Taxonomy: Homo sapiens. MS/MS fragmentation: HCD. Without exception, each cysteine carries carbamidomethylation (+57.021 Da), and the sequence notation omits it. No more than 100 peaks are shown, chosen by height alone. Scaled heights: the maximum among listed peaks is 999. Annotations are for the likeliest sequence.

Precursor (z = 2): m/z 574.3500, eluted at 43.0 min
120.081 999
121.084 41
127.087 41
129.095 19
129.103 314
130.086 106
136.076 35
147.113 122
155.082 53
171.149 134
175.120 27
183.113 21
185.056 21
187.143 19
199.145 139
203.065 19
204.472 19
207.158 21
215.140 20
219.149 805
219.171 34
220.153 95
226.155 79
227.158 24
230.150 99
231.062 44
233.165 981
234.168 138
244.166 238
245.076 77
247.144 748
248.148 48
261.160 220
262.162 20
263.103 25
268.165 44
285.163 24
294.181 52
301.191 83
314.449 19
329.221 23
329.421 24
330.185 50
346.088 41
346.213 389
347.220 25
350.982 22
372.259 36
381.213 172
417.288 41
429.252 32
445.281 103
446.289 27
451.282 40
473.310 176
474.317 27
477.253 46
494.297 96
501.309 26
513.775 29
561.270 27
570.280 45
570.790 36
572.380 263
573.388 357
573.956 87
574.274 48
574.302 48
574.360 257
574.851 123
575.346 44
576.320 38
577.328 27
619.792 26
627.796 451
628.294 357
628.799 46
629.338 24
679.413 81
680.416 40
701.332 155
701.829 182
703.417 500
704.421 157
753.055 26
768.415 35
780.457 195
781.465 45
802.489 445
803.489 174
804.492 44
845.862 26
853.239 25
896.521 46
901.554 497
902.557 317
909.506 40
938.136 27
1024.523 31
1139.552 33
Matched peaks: y1 at 147.113, y2 at 244.166, y3 at 372.259, y4 at 473.310, y5 at 572.380, y6 at 703.417, y7 at 802.489, y8 at 901.554, y8^2 at 451.282, b2 at 247.144, b3 at 346.213, b4 at 445.281, b5 at 576.320, y1-H2O at 129.103, y1-NH3 at 130.086, y2-H2O at 226.155, a2 at 219.149, a4 at 417.288, internal VV-CO at 171.149, internal VV at 199.145, internal TK at 230.150, internal VTK at 329.221, internal VVM at 330.185, internal VVVM at 429.252, imm F at 120.081, imm F isotope at 121.084, a2 isotope at 220.153, y2-H2O isotope at 227.158, b2 isotope at 248.148, b3 isotope at 347.220, y4 isotope at 474.317, b5 isotope at 577.328, y6 isotope at 704.421, y7 isotope at 803.489, y7 2nd isotope at 804.492, y8 isotope at 902.557
Match: FVVVMVTKPK
Estimated probability: 0.99
Could also be: none close
Mods: none
Chemical formula: C55H94N12O12S
Monoisotopic mass: 1146.6835 Da
Mass error: +1.7 ppm
Matched intensity: 57%
Protein: UV excision repair protein RAD23 homolog B (RAD23B, P54727)
Location: 69-78
Observed mass: 1146.685 Da
Order not fixed by the main ion series: F1-V2